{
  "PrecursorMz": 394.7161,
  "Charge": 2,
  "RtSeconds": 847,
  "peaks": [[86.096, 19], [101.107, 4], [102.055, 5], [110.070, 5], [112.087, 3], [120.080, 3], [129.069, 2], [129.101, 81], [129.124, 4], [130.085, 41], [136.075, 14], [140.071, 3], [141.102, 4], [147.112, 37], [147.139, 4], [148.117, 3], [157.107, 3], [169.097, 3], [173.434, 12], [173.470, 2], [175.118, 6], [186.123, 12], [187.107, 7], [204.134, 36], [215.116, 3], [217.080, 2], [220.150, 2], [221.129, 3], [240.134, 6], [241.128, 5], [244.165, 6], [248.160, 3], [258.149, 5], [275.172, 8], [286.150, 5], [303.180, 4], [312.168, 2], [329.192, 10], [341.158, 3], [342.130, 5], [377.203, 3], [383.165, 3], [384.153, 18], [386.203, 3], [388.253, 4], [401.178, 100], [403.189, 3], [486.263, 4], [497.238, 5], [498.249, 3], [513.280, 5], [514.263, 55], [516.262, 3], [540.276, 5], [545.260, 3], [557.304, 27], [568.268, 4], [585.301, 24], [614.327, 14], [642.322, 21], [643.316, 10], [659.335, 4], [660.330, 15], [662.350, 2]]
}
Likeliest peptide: REDLAGK
Estimated confidence: 99%
Modifications: none; Elemental formula: C32H57N11O12; Precursor mass error: -1.5 ppm; Explained intensity: 76%; Bond coverage: 5 of 6; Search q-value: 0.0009; From protein: ABC transporter, solute-binding protein (HMPREF0397_0121, D5RA86); Residues: 168-174; Organism: Fusobacterium nucleatum; Measured neutral mass: 787.418 Da
Identified fragments: 147.11 = y1, 204.13 = y2, 275.17 = y3, 388.25 = y4, 286.15 = b2, 401.18 = b3, 514.26 = b4, 585.30 = b5, 642.32 = b6, 129.10 = y1-H2O, 130.09 = y1-NH3, 186.12 = y2-H2O, 187.11 = y2-NH3, 258.15 = y3-NH3, 486.26 = y5-NH3, 383.17 = b3-H2O, 384.15 = b3-NH3, 497.24 = b4-NH3, 568.27 = b5-NH3, 557.30 = a5, 614.33 = a6, 386.20 = p-NH3++, 86.10 = immonium L/I, 101.11 = immonium K, 102.06 = immonium E, 112.09 = immonium R-NH3, 148.12 = y1 iso1

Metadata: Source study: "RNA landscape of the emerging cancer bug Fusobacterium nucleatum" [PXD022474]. This sample is of Fusobacterium nucleatum subsp. nucleatum ATCC 23726 origin. Recorded for this sample: strain: ATCC 23726. Proteolysis was carried out with trypsin. Recorded with HCD fragmentation (instrument: Orbitrap Fusion).